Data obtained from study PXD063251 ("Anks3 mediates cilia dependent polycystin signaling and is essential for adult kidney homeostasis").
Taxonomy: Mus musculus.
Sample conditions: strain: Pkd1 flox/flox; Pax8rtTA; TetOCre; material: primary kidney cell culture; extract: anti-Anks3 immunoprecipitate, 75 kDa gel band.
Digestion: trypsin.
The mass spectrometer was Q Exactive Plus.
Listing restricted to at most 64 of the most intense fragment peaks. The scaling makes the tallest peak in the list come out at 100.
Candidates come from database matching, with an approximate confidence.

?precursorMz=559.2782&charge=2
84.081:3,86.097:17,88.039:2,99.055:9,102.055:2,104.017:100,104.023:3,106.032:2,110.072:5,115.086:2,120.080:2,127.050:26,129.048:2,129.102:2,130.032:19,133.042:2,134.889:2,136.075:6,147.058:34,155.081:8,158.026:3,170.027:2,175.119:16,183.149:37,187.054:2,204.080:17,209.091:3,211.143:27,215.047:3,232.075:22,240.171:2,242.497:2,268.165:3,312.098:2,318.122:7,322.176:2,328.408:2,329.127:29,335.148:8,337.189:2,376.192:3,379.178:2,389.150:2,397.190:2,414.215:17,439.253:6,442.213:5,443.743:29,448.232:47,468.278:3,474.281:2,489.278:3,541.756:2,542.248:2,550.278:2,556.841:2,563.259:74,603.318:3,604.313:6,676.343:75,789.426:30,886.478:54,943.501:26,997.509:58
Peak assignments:
175.119 y1 +R
335.148 y2 +C(cam)
448.232 y3 +L
563.259 y4 +D
676.343 y5 +I
789.426 y6 +L
886.478 y7 +P
443.743 y7^2
943.501 y8 +G
232.075 b2 +C(pam)G
329.127 b3 +P
442.213 b4 +L
318.122 y2-NH3
147.058 a1
204.080 a2
414.215 a4
155.081 internal GP
183.149 internal PL-CO
211.143 internal PL
268.165 internal GPL
389.150 internal DLC(cam)
439.253 internal PLID
86.097 imm. L/I
88.039 imm. D
133.042 imm. C(cam)
Plausible peptides: {"C(pam)GPLIDLC(cam)R": "probable"}
Calculated mass: 1116.5420 Da; Intensity explained: 67%; Backbone bonds with an ion: 8 of 8; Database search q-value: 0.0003; Taxon: Mus musculus; Measured neutral mass: 1116.542 Da; Order taken from the database: none